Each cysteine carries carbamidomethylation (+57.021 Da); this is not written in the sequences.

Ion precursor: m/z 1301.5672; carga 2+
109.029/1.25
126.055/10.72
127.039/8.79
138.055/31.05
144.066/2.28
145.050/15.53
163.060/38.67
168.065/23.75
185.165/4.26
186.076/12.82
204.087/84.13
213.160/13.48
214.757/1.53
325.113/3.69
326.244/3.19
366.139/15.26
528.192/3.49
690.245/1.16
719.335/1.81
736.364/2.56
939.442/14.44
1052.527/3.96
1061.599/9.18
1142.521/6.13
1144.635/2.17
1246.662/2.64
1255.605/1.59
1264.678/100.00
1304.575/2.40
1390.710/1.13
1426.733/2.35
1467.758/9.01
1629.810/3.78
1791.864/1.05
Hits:
#1 VIIPN[+1540.5285]NTYK (90%)
Modifications: an N-glycan of composition HexNAc2Hex7 on N5
Calculated mass: 2601.1202 Da
Precursor error: -0.1 ppm
Backbone bonds with an ion: 2 of 8
Neutral mass: 2601.120 Da
Stretches of unproven order: V1-I2, P4-K9
Fragment matches: 138.055: HexNAc fragment, 144.066: HexNAc fragment, 168.065: HexNAc-2H2O, 185.165: a2+, 186.076: HexNAc-H2O, 204.087: HexNAc, 213.160: b2+, 326.244: b3+, 366.139: HexHexNAc, 528.192: Hex2HexNAc, 719.335: y6-NH3+, 736.364: y6+, 1061.599: Y0+, 1264.678: Y1+, 1467.758: Y2+, 1629.810: Y3+, 1791.864: Y4+

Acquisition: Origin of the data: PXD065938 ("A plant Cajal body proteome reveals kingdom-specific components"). The sample was sourced from Nicotiana benthamiana. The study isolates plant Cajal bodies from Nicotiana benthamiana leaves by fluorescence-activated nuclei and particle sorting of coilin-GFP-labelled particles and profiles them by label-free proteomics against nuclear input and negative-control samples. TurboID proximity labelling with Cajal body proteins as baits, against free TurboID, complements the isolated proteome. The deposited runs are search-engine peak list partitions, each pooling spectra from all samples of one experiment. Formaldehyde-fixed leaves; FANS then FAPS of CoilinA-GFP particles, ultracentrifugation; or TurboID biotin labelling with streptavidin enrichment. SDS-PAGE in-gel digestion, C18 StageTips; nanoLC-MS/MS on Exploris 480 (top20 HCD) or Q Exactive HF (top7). Recorded for this sample: material: leaf; extract: streptavidin-enriched biotinylated proteins; treatment: biotin labelling; method: Q Exactive HF, top7; pooled peak list. Protease used: trypsin. Note that fragments of known charge are reported as if singly charged.